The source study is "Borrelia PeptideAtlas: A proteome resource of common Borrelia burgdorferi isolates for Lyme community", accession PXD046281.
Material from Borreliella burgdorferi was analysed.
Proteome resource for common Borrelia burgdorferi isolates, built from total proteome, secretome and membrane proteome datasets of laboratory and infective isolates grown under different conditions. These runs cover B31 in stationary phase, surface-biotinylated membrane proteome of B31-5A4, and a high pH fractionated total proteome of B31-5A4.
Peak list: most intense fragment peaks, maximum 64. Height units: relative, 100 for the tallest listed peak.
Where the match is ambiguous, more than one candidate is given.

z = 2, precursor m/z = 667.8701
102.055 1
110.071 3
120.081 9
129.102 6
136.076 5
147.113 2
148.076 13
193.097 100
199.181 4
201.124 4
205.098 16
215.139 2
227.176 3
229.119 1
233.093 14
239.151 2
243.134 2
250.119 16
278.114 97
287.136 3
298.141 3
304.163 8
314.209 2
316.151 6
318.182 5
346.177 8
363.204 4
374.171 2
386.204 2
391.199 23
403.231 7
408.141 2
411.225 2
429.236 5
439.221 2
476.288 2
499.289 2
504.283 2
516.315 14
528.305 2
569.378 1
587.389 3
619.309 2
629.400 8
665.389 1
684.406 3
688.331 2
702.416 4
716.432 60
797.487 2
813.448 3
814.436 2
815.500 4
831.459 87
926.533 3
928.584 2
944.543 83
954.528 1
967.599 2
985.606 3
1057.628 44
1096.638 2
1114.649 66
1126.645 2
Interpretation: none found